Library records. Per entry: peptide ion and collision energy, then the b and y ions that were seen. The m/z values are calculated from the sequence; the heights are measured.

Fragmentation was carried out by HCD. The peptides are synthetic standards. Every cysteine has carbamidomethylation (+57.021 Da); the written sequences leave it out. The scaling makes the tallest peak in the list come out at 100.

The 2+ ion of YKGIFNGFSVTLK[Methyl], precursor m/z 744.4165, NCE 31
161.128	5	y1
274.213	5	y2
292.166	32	b2
349.187	11	b3
375.260	9	y3
462.271	7	b4
474.329	1	y4
561.361	8	y5
662.885	39	y12(2+)
708.429	10	y6
723.382	2	b6
765.451	25	y7
879.493	32	y8
1026.562	68	y9
1139.646	12	y10
1196.667	100	y11

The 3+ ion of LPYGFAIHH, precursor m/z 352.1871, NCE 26
136.078	50	immonium Y
156.077	100	y1
203.614	15	y3(2+)
211.144	8	b2
239.132	9	y4(2+)
293.136	62	y2
312.666	11	y5(2+)
341.177	8	y6(2+)
406.220	36	y3
422.709	20	y7(2+)
431.229	23	b4
471.235	36	y8(2+)
477.257	40	y4
578.297	10	b5
624.325	19	y5
649.334	12	b6
681.347	100	y6
844.410	54	y7

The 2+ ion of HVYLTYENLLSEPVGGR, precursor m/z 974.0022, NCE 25
175.119	2	y1
232.140	2	y2
237.135	100	b2
289.162	11	y3
388.230	1	y4
400.198	28	b3
485.283	49	y5
513.282	27	b4
614.330	28	b5
701.358	29	y7
777.393	10	b6
814.442	18	y8
855.938	1	y15(2+)
906.436	12	b7
927.526	7	y9
1020.479	6	b8
1041.569	18	y10
1133.563	11	b9
1170.611	20	y11
1246.647	13	b10
1333.679	27	b11
1434.722	30	y13
1462.721	12	b12
1547.806	17	y14
1658.842	3	b14
1710.870	58	y15
1809.938	3	y16

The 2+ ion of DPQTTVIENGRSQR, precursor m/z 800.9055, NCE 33
175.119	2	y1
630.836	1	y11(2+)
694.866	2	y12(2+)
717.375	2	y6
743.392	100	y13(2+)

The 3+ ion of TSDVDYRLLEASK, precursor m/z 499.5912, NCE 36
147.113	90	y1
189.087	42	b2
234.145	96	y2
304.114	19	b3
305.182	56	y3
408.751	2	y7(2+)
434.225	20	y4
490.282	100	y8(2+)
547.309	9	y5
547.796	24	y9(2+)
597.330	35	y10(2+)
654.843	33	y11(2+)
660.393	10	y6
698.359	28	y12(2+)
816.494	6	y7
979.557	18	y8
1063.542	7	b9
1094.584	21	y9
1193.652	2	y10

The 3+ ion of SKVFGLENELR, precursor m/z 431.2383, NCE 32
175.119	48	y1
216.134	16	b2
266.148	1	y4(2+)
288.203	62	y2
315.203	10	b3
417.246	32	y3
462.271	6	b4
519.293	48	b5
531.289	100	y4
538.790	1	y9(2+)
632.377	24	b6
660.331	57	y5
761.419	3	b7
773.415	2	y6
830.437	7	y7
977.505	2	y8

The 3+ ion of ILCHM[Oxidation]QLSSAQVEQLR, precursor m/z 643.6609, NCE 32
175.119	20	y1
227.175	17	b2
288.203	9	y2
322.690	2	y5(2+)
400.183	17	b6(2+)
416.262	22	y3
456.725	9	b7(2+)
500.241	5	b8(2+)
524.265	4	b4
543.757	2	b9(2+)
545.304	67	y4
643.305	2	b11(2+)
644.373	100	y5
671.300	6	b5
771.888	2	y13(2+)
772.431	45	y6
799.359	23	b6
843.468	18	y7
851.904	2	y14(2+)
908.446	2	y15(2+)
912.443	10	b7
930.500	24	y8
1017.532	25	y9
1086.507	1	b9
1130.616	3	y10
1157.544	2	b10
1258.675	1	y11

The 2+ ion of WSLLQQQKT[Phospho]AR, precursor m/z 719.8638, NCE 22
175.119	35	y1
246.156	100	y2
387.203	15	b3
427.170	20	y3
500.287	18	b4
526.766	20	y8(2+)
583.308	36	y9(2+)
626.824	17	y10(2+)
628.345	17	b5
683.324	18	y5
756.404	13	b6
811.382	18	y6
939.441	26	y7
1012.557	32	b8
1052.525	17	y8
1264.609	26	b10

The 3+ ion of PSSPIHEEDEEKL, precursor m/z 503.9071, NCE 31
132.102	23	y1
185.092	44	b2
260.197	50	y2
272.124	19	b3
310.164	47	b6(2+)
369.177	9	b4
374.685	18	b7(2+)
389.239	22	y3
439.206	11	b8(2+)
482.261	32	b5
496.720	38	b9(2+)
514.730	38	y8(2+)
518.282	10	y4
561.241	26	b10(2+)
571.272	6	y9(2+)
619.320	8	b6
619.799	68	y10(2+)
625.762	29	b11(2+)
633.309	12	y5
663.315	70	y11(2+)
689.810	9	b12(2+)
706.831	100	y12(2+)
748.362	9	b7
762.352	19	y6
877.405	4	b8
891.394	32	y7
992.432	11	b9
1028.453	20	y8
1121.475	13	b10
1141.537	7	y9
1250.517	8	b11

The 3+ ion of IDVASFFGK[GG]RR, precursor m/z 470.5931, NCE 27
229.118	12	b2
328.187	2	b3
462.762	1	y6(2+)
506.278	12	y7(2+)
541.796	36	y8(2+)
591.331	76	y9(2+)
648.844	100	y10(2+)

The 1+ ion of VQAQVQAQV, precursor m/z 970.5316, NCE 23
228.134	10	b2
246.145	5	y2
299.171	14	b3
317.182	5	y3
427.230	58	b4
445.241	39	y4
526.298	72	b5
544.309	26	y5
654.357	66	b6
672.367	12	y6
725.394	100	b7
743.405	25	y7
853.453	87	b8
871.463	2	y8

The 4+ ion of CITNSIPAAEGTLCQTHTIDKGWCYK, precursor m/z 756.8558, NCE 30
147.113	19	y1
274.122	44	b2
375.170	19	b3
470.207	8	y3
489.213	9	b4
576.245	77	b5
654.314	8	y10(2+)
689.329	31	b6
713.308	10	y5
723.335	6	y18(3+)
771.372	8	b21(3+)
779.365	100	y20(3+)
841.403	43	y6
848.882	30	y13(2+)
905.424	32	y14(2+)
928.456	19	b9
955.948	29	y15(2+)
956.429	41	y7
984.459	100	y16(2+)
1048.980	51	y17(2+)
1069.514	10	y8
1084.499	54	y18(2+)
1120.017	25	y19(2+)
1168.544	95	y20(2+)
1170.561	11	y9

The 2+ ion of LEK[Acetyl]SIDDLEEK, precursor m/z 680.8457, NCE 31
147.113	15	y1
243.134	25	b2
276.155	19	y2
405.198	9	y3
413.239	33	b3
500.271	5	b4
518.282	17	y4
559.782	27	y9(2+)
624.304	3	y10(2+)
633.309	16	y5
728.383	2	b6
748.336	36	y6
843.409	7	b7
861.420	33	y7
948.452	100	y8
1118.558	54	y9
1247.600	7	y10

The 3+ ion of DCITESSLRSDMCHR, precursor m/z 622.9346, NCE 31
175.119	8	y1
276.065	27	b2
389.149	1	b3
581.266	4	y9(2+)
603.249	4	y4
624.782	18	y10(2+)
689.304	20	y11(2+)
739.827	100	y12(2+)
796.369	66	y13(2+)
876.385	3	y14(2+)